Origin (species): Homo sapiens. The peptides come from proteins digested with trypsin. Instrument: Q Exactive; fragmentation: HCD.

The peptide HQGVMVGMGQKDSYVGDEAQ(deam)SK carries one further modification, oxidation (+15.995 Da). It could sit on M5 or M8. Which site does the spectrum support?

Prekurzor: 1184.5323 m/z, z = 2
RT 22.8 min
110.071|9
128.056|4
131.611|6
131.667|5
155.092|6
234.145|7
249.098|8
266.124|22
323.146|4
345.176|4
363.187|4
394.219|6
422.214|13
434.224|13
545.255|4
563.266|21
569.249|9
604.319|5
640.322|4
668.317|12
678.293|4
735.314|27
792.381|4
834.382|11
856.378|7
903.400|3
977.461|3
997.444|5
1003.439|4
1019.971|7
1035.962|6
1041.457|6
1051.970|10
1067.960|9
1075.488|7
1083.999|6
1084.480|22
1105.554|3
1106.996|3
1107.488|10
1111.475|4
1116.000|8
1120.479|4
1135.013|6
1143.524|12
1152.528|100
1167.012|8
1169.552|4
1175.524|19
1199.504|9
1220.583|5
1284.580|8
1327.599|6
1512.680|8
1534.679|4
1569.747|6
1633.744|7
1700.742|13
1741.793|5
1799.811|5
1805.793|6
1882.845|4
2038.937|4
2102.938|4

Site assignment: M5 (HQGVM(ox)VGMGQKDSYVGDEAQ(deam)SK). b5 at 569.249, b6 at 668.317 and y16 at 1700.742 will fit M5 but will not fit M8.

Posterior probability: 99%
Identified fragments:
1152.528  b11-NH3
735.314  y7
266.124  b2
1084.480  y10
563.266  y5
1175.524  prec-H2O^2
422.214  b4
1700.742  y16
434.224  y4
668.317  b6
834.382  y8
1051.970  y20^2
1107.488  y21-NH3^2
1067.960  b20^2
110.071  immonium H
1199.504  y11
569.249  b5
1512.680  y14
1284.580  b12
249.098  b2-NH3
1116.000  y21^2
234.145  y2
1633.744  b15
856.378  b8
1019.971  y20-CH4SO^2
1083.999  y21-CH4SO^2
1041.457  b10
1805.793  b17
1327.599  y12
1569.747  b15-CH4SO
394.219  a4
604.319  b6-CH4SO
1799.811  y17
997.444  y9
1220.583  b12-CH4SO
1741.793  b17-CH4SO
1169.552  b11
678.293  y6
2102.938  y20
1111.475  b21^2
1534.679  b14
345.176  y3-H2O
363.187  y3
323.146  b3
792.381  b8-CH4SO
1003.439  b19^2
640.322  a6
2038.937  y20-CH4SO
1882.845  y18-CH4SO
545.255  y5-H2O
1105.554  b11-CH4SO
1106.996  y21-H2O^2
977.461  b10-CH4SO
903.400  b17^2